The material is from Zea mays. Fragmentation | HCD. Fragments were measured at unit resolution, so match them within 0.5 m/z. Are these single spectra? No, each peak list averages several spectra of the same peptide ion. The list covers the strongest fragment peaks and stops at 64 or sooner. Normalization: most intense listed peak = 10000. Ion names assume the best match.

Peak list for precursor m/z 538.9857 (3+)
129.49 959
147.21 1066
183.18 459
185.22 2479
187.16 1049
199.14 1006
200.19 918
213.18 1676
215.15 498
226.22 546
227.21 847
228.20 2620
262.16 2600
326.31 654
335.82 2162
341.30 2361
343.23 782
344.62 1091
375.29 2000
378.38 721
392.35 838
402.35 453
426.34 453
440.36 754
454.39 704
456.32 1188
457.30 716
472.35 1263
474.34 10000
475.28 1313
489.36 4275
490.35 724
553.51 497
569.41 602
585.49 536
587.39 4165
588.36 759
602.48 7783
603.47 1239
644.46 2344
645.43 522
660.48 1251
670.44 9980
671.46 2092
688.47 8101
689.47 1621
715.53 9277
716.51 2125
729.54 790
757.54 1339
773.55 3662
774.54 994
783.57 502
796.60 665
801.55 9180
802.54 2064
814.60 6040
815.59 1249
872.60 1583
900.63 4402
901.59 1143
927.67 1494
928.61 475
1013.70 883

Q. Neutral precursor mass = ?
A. The value is 1613.935 Da, the product of (m/z − 1.00728) and 3.

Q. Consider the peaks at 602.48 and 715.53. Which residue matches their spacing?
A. Observed difference: 113.05. Matching residue: leucine or isoleucine (L/I). Residue mass: 113.08.

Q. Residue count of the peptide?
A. 14 amino acid residues.

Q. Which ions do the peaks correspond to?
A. [(474.34, "b4"), (670.44, "b6-18 or y12-18^2+"), (715.53, "y6"), (801.55, "b7"), (688.47, "b6"), (602.48, "y5"), (814.60, "y7"), (900.63, "b8"), (489.36, "y4"), (587.39, "b5"), (262.16, "y2"), (341.30, "b3-18"), (716.51, "y6 13C"), (802.54, "b7 13C"), (375.29, "y3"), (689.47, "b6 13C"), (927.67, "y8"), (475.28, "b4 13C"), (472.35, "y4-17"), (660.48, "a6"), (815.59, "y7 13C"), (603.47, "y5 13C"), (456.32, "b4-18"), (901.59, "b8 13C"), (147.21, "y1"), (1013.70, "b9"), (392.35, "b7-18^2+"), (588.36, "b5 13C"), (490.35, "y4 13C"), (796.60, "y7-18"), (569.41, "b5-18"), (585.49, "y5-17"), (783.57, "b7-18"), (928.61, "y8 13C")]

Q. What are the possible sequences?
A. RTTDITLVILNLDK
Est. probability: 0.99
Close rivals: none

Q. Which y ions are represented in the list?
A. y1, y2, y3, y4, y5, y6, y7 and y8.